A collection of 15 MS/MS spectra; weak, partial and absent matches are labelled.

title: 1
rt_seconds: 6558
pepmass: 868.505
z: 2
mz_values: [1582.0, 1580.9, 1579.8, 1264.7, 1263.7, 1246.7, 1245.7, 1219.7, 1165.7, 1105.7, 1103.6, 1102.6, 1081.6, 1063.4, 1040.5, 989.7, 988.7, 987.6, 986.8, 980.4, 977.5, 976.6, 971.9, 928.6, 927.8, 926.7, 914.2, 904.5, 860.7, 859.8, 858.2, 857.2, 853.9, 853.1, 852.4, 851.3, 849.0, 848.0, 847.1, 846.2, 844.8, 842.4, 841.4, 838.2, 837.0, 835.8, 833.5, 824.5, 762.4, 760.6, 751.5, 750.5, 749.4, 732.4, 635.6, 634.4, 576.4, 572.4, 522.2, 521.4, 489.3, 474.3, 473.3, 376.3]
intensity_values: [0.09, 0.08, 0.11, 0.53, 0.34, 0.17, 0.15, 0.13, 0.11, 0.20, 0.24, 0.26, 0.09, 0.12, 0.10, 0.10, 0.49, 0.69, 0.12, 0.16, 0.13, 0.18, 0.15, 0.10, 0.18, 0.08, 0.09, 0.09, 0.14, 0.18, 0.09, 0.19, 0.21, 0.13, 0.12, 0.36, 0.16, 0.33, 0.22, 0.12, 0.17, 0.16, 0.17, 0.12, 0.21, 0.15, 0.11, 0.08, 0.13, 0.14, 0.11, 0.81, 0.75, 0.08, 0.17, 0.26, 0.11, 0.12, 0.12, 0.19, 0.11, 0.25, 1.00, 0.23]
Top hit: [TMT6plex]-YQIN[Deamidated]NISTVPK[TMT6plex]
ID confidence: secure, 98%
Not ruled out: none
Monoisotopic mass: 1734.9922 Da
Peak identities:
mz,ion
376.3,y1
473.3,y2
572.4,y3
760.6,y5
987.6,y7
1102.6,y8
521.4,b2
634.4,b3
749.4,b4
976.6,b6
1263.7,b9
732.4,b4-NH3
1245.7,b9-H2O
1246.7,b9-NH3
859.8,p-H2O++
474.3,y2 13C
977.5,b6 13C
988.7,y7 13C

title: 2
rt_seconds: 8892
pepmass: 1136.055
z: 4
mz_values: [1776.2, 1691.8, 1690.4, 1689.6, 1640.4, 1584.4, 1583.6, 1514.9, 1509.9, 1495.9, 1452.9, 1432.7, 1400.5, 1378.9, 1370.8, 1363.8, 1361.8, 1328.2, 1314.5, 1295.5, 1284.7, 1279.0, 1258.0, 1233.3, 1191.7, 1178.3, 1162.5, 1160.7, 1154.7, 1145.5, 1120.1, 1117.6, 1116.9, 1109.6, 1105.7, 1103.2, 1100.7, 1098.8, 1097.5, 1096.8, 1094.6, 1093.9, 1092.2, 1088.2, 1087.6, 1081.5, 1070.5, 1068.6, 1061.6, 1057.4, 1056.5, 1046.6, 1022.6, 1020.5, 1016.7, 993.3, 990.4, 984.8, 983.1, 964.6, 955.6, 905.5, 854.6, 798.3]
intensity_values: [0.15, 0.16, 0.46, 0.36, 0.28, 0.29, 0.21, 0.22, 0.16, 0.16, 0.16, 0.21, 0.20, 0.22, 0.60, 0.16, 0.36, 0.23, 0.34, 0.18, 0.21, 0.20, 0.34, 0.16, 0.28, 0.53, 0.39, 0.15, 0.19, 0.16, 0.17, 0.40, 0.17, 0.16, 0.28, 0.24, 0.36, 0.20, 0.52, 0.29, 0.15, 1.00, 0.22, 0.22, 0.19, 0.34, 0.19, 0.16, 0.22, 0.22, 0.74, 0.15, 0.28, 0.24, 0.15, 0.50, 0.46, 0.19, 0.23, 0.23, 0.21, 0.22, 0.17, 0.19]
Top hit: [TMT6plex]-IGNEGLAADLTDDPDTEEALK[TMT6plex]EFDFLVTAEDGEGAGEAR picked at isotope +2
ID confidence: probable, 90%
Not ruled out: none
Monoisotopic mass: 4538.1866 Da
Peak identities:
mz,ion
990.4,y10
1061.6,y11
1162.5,y12
955.6,b8
1070.5,b9
1284.7,b11
1514.9,b13
1314.5,b21++
1378.9,b22++
1509.9,b24++
1583.6,b25++
1689.6,b27++
1145.5,y12-NH3

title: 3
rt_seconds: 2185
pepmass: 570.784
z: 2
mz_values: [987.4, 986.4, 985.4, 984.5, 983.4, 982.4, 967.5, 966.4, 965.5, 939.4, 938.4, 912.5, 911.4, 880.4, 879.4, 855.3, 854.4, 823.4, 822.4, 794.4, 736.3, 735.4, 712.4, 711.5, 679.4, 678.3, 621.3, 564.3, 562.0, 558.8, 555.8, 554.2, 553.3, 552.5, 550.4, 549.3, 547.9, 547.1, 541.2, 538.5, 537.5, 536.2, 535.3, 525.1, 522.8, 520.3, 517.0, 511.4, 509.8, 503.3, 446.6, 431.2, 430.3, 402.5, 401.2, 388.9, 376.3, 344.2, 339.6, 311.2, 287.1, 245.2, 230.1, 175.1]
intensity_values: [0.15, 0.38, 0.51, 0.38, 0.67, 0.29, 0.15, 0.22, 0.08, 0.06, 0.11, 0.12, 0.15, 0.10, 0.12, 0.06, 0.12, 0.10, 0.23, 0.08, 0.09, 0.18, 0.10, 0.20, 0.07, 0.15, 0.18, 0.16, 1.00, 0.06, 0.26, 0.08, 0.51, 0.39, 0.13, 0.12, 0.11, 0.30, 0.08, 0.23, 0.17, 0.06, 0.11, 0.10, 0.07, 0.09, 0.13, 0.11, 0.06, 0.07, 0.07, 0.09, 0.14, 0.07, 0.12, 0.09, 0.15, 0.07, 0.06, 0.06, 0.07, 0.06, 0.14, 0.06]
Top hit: [TMT6plex]-GGGYGGGSGSR
ID confidence: secure, 99%
Not ruled out: none
Monoisotopic mass: 1139.5522 Da
Peak identities:
mz,ion
175.1,y1
520.3,y6
854.4,y10
287.1,b1
344.2,b2
401.2,b3
564.3,b4
621.3,b5
678.3,b6
735.4,b7
822.4,b8
879.4,b9
966.4,b10
245.2,y2-NH3
503.3,y6-NH3
794.4,a8
938.4,a10
562.0,p-H2O++
679.4,b6 13C
736.3,b7 13C
823.4,b8 13C
855.3,y10 13C
967.5,b10 13C

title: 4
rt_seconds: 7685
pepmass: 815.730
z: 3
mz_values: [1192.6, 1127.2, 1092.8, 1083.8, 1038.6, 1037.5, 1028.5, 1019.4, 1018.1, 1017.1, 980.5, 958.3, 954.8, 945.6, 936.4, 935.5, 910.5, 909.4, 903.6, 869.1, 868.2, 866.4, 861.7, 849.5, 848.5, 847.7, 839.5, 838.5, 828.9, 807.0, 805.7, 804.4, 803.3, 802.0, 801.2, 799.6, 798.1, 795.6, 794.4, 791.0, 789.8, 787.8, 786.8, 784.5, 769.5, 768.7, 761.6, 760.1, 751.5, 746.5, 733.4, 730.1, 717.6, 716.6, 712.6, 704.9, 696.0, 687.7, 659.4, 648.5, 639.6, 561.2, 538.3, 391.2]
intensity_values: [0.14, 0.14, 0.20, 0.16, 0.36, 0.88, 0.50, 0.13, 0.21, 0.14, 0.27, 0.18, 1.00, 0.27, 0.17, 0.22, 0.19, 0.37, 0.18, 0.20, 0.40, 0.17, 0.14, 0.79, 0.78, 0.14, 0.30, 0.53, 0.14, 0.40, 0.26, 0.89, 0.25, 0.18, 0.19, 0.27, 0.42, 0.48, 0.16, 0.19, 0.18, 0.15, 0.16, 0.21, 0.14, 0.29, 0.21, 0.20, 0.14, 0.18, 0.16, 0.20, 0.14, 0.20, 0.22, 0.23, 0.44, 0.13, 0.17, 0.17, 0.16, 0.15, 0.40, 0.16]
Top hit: [TMT6plex]-MEGSTISSN[Deamidated]GTLGAASNVFESR
ID confidence: favoured, 80%
Not ruled out: none
Peak identities:
mz,ion
391.2,y3
538.3,y4
751.5,y6
838.5,y7
909.4,y8
980.5,y9
1037.5,y10
712.6,y14++
799.6,y16++
848.5,b6
935.5,b7
648.5,b11++
704.9,b12++
804.4,b15++
954.8,b18++
1092.8,b20++
696.0,b12-H2O++
795.6,b15-H2O++
945.6,b18-H2O++
1127.2,b21-H2O++
733.4,b13++ or y6-H2O
839.5,y7 13C
910.5,y8 13C
1038.6,y10 13C

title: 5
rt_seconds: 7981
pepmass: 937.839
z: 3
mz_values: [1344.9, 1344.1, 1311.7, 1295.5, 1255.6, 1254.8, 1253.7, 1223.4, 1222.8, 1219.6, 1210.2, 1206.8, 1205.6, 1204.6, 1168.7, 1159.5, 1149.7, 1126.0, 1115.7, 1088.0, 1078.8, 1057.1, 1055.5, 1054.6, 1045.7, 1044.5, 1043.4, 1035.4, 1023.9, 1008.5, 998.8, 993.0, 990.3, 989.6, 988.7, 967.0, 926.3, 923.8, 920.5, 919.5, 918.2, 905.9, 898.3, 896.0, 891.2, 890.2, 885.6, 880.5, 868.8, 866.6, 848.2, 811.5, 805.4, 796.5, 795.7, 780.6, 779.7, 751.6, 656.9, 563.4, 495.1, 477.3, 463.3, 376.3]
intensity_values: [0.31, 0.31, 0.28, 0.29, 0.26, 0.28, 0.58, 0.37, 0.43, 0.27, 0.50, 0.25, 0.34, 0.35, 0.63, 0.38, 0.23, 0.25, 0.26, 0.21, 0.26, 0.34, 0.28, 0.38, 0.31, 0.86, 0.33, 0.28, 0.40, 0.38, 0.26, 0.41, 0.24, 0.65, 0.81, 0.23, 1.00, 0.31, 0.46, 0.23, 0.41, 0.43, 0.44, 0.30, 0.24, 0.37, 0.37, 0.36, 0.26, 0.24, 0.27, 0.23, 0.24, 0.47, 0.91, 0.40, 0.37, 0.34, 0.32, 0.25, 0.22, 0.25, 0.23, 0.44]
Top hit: [TMT6plex]-TDPPAVN[Deamidated]GASLGPSISEPDLTSVK[TMT6plex]
ID confidence: uncertain, 40%
Not ruled out: none
Peak identities:
mz,ion
376.3,y1
988.7,y7
495.1,y7++
1204.6,y9
751.6,y12++
880.5,y15++
1253.7,b11
848.2,b16++
1126.0,b21++
1035.4,b9-H2O
795.7,b15-H2O++
1254.8,b11 13C

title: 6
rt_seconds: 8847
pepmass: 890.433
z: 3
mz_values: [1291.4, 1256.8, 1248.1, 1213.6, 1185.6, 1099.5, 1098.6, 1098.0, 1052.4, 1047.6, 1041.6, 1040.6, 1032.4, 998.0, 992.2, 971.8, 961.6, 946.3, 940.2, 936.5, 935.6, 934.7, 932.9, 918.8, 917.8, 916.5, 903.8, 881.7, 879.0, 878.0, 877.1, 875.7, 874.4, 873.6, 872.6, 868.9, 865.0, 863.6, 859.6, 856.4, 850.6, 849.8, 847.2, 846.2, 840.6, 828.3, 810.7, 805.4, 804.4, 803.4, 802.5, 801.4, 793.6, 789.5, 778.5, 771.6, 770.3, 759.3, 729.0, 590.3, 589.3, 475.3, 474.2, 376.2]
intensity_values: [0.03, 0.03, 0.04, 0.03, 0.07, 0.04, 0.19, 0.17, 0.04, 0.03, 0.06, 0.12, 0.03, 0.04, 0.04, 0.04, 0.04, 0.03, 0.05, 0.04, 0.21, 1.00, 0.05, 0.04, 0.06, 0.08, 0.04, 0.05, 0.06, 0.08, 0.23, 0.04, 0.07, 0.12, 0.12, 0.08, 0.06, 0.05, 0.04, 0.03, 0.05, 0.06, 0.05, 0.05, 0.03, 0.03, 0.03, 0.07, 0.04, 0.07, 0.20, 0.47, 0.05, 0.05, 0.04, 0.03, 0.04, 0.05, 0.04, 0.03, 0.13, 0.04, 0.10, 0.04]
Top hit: [TMT6plex]-AFVEEMFEAVRVDDPDDLGER picked at isotope +1
ID confidence: secure, 99%
Not ruled out: none
Monoisotopic mass: 2667.2689 Da
Peak identities:
mz,ion
474.2,y4
589.3,y5
801.4,y7
916.5,y8
729.0,y13++
805.4,b5
877.1,b13++
934.7,b14++
1040.6,b16++
1098.0,b17++
475.3,y4 13C
590.3,y5 13C
802.5,y7 13C

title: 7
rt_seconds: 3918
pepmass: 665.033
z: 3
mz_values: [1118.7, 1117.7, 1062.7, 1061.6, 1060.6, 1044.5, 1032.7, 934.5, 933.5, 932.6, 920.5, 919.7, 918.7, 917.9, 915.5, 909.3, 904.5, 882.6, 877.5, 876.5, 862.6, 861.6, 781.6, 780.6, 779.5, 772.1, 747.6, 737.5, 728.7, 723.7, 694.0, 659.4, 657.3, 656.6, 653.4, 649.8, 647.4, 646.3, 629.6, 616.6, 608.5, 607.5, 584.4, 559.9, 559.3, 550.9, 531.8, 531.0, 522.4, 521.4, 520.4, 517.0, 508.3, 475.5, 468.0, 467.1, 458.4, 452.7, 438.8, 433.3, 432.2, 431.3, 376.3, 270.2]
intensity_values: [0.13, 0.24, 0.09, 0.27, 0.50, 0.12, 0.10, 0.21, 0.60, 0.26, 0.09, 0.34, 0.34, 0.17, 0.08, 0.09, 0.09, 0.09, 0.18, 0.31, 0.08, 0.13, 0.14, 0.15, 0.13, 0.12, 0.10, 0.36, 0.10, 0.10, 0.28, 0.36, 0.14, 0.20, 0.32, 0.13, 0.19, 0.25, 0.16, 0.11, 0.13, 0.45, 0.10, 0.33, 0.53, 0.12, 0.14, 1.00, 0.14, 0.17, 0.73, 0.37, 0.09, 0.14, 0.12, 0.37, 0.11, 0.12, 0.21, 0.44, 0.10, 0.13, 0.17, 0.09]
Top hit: [TMT6plex]-RVVYNAQGPN[Deamidated]GSSGK[TMT6plex]
ID confidence: probable, 90%
Not ruled out: none
Monoisotopic mass: 1992.0794 Da
Peak identities:
mz,ion
376.3,y1
433.3,y2
520.4,y3
607.5,y4
779.5,y6
876.5,y7
438.8,y7++
933.5,y8
584.4,b3
747.6,b4
861.6,b5
431.3,b5++
932.6,b6
1060.6,b7
531.0,b7++
1117.7,b8
559.3,b8++
694.0,b11++
737.5,b12++
1044.5,y9-NH3
656.6,b10-H2O++
772.1,b13-H2O++
467.1,y8++ or b6++
915.5,b6-NH3 or y8-H2O
659.4,p-H2O+++
521.4,y3 13C
608.5,y4 13C
862.6,b5 13C
877.5,y7 13C
934.5,y8 13C
1118.7,b8 13C

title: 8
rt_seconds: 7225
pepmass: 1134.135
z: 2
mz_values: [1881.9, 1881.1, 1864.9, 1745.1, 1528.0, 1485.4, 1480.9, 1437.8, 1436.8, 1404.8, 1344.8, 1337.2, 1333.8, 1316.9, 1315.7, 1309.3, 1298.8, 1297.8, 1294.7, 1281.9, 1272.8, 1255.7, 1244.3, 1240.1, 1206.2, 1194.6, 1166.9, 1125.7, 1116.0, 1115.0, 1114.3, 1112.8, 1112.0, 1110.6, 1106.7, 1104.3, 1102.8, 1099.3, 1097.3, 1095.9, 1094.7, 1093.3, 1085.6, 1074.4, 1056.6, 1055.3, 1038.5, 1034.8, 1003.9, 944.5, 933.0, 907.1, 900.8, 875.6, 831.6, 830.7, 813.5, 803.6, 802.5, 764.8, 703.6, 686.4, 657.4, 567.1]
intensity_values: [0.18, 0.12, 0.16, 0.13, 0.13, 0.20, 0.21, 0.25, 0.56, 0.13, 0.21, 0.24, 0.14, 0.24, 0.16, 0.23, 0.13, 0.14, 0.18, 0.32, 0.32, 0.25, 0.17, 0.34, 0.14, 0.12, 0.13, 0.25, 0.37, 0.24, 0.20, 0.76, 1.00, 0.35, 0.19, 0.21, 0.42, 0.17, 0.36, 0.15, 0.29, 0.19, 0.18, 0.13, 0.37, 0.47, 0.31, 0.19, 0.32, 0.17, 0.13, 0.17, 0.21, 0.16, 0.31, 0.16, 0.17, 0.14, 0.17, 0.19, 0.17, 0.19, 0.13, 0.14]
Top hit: [TMT6plex]-RPTFVPQWYVQQMK[TMT6plex] picked at isotope +1
ID confidence: outside chance, 30%
Not ruled out: none
Peak identities:
mz,ion
1436.8,y9
1881.1,y13
830.7,b5
1404.8,b9
1194.6,y7-NH3
813.5,b5-NH3
802.5,a5
1437.8,y9 13C

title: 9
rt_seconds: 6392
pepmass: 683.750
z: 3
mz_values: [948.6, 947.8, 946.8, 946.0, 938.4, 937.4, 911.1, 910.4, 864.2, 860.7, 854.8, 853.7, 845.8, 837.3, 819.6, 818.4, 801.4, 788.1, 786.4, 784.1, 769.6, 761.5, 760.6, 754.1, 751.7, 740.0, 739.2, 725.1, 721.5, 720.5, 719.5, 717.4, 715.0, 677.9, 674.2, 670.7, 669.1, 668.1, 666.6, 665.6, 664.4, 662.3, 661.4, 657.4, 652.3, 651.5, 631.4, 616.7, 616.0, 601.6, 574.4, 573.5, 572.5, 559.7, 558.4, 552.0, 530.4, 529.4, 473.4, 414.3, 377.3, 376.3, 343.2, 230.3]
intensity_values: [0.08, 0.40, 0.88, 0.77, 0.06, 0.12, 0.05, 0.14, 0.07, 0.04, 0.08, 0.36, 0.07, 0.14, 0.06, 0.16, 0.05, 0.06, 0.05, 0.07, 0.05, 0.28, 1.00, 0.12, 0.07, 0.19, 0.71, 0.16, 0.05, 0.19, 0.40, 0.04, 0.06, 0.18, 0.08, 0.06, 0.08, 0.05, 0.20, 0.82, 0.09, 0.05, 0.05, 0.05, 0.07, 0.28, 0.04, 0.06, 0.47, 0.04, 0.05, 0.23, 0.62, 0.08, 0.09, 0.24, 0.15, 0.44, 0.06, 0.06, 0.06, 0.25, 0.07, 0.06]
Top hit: [TMT6plex]-IADSK[TMT6plex]EQVFPVK[TMT6plex] picked at isotope +1
ID confidence: secure, 98%
Not ruled out: none
Monoisotopic mass: 2047.2286 Da
Peak identities:
mz,ion
376.3,y1
572.5,y3
719.5,y4
946.8,y6
760.6,y9++
853.7,y11++
343.2,b1
414.3,b2
529.4,b3
552.0,b6++
616.0,b7++
665.6,b8++
739.2,b9++
837.3,b11++
818.4,y10++ or y5
377.3,y1 13C
530.4,b3 13C
573.5,y3 13C
720.5,y4 13C
947.8,y6 13C

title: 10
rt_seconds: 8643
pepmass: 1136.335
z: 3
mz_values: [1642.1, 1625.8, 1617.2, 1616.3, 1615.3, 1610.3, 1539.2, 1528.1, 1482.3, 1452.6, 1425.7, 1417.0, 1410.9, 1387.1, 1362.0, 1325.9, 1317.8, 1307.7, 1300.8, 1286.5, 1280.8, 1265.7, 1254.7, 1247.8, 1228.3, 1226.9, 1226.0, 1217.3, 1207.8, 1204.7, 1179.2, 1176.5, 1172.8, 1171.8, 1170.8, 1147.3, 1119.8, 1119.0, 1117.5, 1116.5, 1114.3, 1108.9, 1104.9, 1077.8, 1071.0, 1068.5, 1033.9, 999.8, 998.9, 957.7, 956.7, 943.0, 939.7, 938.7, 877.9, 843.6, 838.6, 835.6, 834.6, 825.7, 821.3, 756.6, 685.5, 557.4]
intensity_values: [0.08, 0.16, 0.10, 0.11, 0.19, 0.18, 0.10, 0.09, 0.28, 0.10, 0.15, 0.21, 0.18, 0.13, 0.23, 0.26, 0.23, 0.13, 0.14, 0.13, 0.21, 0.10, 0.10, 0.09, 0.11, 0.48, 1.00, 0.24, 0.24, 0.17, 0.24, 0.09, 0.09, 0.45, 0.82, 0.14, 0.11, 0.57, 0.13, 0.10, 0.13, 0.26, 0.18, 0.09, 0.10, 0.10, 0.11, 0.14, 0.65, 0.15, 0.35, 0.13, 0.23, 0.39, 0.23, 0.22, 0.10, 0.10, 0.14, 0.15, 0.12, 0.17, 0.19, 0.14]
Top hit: [TMT6plex]-TILQASLPQNDIEILK[TMT6plex]PVNMLLSIQR picked at isotope +1
ID confidence: probable, 85%
Not ruled out: [TMT6plex]-TILQASLPQNDIEILK[TMT6plex]PVN[Deamidated]MLLSIQR (outside chance, 5%)
Monoisotopic mass: 3404.9835 Da
Peak identities, taking the likeliest candidate:
mz,ion
1170.8,y10
1528.1,y11
821.3,y12++
877.9,y13++
998.9,y15++
1226.0,y19++
1325.9,y21++
1425.7,y23++
557.4,b3
685.5,b4
756.6,b5
843.6,b6
956.7,b7
1410.9,b11
1119.0,b16++
1452.6,b22++
825.7,b6-H2O
938.7,b7-H2O
1207.8,b18-H2O++
1387.1,b21-H2O++
957.7,b7 13C
1171.8,y10 13C

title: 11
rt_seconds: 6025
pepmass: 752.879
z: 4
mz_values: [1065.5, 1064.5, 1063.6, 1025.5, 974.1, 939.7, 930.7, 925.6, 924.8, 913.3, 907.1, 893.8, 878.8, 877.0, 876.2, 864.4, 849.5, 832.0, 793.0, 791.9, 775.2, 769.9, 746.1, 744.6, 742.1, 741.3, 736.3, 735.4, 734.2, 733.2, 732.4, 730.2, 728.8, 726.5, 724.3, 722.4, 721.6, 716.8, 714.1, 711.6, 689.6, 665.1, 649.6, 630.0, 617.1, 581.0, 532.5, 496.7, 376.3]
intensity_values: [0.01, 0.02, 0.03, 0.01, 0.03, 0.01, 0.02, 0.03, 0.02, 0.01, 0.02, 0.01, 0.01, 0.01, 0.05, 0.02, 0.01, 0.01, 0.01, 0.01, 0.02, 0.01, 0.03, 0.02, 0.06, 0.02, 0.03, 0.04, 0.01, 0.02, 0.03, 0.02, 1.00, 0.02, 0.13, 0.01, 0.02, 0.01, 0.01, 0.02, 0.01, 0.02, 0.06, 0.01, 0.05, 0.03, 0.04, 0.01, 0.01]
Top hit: [TMT6plex]-RDFTNEAPPAPLPDASASPLS[Phospho]PHRR
ID confidence: outside chance, 20%
Not ruled out: [TMT6plex]-RDFTNEAPPAPLPDASAS[Phospho]PLSPHRR (outside chance, 15%)
Peak identities, taking the likeliest candidate:
mz,ion
649.6,y18+++
1063.6,b7
532.5,b7++
665.1,b10++
728.8,p-H3PO4++++
1064.5,b7 13C

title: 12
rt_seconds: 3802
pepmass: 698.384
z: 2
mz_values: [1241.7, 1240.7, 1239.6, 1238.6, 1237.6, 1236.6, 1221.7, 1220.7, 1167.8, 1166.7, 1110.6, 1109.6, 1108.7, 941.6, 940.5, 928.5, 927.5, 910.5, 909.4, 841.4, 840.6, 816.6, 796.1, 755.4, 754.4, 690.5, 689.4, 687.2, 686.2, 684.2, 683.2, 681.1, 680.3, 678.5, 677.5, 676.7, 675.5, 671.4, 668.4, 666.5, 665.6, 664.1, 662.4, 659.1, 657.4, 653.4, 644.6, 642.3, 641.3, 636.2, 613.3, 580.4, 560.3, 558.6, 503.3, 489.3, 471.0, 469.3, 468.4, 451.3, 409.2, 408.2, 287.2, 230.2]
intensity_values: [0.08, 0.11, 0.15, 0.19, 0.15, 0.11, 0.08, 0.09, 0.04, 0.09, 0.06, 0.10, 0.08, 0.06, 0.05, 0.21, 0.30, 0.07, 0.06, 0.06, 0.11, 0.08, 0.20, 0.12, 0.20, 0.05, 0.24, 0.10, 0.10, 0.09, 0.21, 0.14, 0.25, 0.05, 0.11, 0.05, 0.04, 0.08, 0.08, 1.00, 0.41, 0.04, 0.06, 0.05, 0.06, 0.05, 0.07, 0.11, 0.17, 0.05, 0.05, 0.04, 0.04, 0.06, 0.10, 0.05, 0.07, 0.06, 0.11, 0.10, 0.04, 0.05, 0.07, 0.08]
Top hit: [TMT6plex]-GPAGEAGASPPVR picked at isotope +1
ID confidence: secure, 99%
Not ruled out: none
Monoisotopic mass: 1393.7517 Da
Peak identities:
mz,ion
468.4,y4
683.2,y7
754.4,y8
940.5,y10
471.0,y10++
1108.7,y12
287.2,b1
641.3,b5
840.6,b8
927.5,b9
1220.7,b12
451.3,y4-NH3
666.5,y7-NH3
909.4,b9-H2O
613.3,a5
684.2,y7 13C
755.4,y8 13C
841.4,b8 13C
928.5,b9 13C
1221.7,b12 13C

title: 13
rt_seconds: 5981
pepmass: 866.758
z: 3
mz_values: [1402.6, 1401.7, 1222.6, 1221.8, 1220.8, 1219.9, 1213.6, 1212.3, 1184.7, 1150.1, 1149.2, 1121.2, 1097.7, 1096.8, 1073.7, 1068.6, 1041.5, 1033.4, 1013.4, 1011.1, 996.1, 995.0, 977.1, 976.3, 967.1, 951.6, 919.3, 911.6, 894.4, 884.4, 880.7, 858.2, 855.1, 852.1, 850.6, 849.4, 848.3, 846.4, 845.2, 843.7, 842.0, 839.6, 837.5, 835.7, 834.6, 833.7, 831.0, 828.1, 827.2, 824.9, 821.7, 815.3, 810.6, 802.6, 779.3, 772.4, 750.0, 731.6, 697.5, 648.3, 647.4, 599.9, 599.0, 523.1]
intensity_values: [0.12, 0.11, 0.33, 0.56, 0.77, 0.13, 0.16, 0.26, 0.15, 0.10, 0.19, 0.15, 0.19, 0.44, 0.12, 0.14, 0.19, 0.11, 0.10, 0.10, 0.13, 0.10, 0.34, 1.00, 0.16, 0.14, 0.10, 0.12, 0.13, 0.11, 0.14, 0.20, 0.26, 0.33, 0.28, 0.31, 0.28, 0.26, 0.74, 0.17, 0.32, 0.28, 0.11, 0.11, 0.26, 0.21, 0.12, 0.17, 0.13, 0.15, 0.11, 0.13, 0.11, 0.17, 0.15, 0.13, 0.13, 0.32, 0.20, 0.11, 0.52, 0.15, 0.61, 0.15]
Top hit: [TMT6plex]-AGSSDSC[Carbamidomethyl]FSGTDRETLSSFK[TMT6plex] picked at isotope +1
ID confidence: secure, 99%
Not ruled out: none
Monoisotopic mass: 2596.2481 Da
Peak identities:
mz,ion
697.5,y4
810.6,y5
911.6,y6
599.0,y8++
976.3,y15++
1033.4,y16++
1149.2,y19++
647.4,b5
1041.5,b8
1401.7,b12
779.3,y12++ or b13++
894.4,b7 or b15++
648.3,b5 13C

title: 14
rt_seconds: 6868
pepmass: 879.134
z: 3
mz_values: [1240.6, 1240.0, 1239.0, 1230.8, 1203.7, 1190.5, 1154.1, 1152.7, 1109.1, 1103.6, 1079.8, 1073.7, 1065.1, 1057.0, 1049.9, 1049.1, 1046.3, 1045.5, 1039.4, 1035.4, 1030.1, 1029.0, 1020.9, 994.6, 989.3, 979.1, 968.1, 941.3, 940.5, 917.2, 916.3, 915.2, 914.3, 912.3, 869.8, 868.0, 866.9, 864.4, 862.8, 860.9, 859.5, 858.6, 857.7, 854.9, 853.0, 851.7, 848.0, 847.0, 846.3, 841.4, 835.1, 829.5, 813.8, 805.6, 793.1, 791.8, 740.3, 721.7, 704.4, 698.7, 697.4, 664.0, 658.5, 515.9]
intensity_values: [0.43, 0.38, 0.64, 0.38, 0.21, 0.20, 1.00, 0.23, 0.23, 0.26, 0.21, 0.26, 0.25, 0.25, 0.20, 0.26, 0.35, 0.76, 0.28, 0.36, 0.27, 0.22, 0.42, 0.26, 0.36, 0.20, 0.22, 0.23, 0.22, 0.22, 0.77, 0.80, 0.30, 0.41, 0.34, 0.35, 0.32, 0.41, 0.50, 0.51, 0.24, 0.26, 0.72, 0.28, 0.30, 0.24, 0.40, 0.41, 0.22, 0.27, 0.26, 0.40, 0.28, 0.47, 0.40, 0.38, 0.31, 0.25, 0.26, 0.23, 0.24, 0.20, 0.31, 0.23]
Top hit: [TMT6plex]-VSELFGGC[Carbamidomethyl]C[Carbamidomethyl]RPGGGPAVGGTLK[TMT6plex] picked at isotope +1
ID confidence: secure, 99%
Not ruled out: none
Monoisotopic mass: 2633.3824 Da
Peak identities:
mz,ion
1029.0,y9
989.3,y18++
658.5,b4
805.6,b5
862.8,b6
1079.8,b8
1073.7,b20++
698.7,y13++ or b10++

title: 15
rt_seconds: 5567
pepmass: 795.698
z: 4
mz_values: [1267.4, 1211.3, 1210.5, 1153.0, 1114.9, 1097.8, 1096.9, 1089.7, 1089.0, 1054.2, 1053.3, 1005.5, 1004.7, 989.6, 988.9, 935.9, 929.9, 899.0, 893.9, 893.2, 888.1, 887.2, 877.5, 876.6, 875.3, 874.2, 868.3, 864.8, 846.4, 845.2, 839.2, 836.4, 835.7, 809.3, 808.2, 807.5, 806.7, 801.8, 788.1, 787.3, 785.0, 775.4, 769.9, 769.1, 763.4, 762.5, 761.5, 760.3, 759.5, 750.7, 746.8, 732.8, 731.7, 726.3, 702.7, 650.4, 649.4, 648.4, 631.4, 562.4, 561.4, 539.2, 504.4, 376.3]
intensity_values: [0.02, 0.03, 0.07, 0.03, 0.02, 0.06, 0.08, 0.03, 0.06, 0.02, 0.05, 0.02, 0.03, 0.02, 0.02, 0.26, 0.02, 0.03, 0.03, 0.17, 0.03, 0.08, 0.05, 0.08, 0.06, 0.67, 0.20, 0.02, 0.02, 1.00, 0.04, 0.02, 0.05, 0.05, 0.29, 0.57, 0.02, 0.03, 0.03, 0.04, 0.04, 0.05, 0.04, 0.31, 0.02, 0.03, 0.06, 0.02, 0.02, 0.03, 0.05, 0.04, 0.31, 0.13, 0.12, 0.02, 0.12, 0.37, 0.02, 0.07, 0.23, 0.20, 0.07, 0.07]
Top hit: [TMT6plex]-K[TMT6plex]SEK[TMT6plex]PLEN[Deamidated]GTGFQAQDISGQK[TMT6plex]
ID confidence: probable, 85%
Not ruled out: none
Monoisotopic mass: 3178.7645 Da
Peak identities:
mz,ion
376.3,y1
504.4,y2
561.4,y3
648.4,y4
761.5,y5
876.6,y6
1004.7,y7
750.7,b7++
887.2,b10++
1053.3,b13++
702.7,b13+++
726.3,b14+++
769.1,b15+++
807.5,b16+++
845.2,b17+++
874.2,b18+++
893.2,b19+++
935.9,b20+++
631.4,y4-NH3
562.4,y3 13C
649.4,y4 13C
762.5,y5 13C
877.5,y6 13C

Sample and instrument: The sample was prepared from Homo sapiens. Digestion of the proteins employed trypsin. The peptide ions were fragmented by CID; the mass spectrometer was Orbitrap Fusion. Fragments were measured at unit resolution, so match them within 0.5 m/z.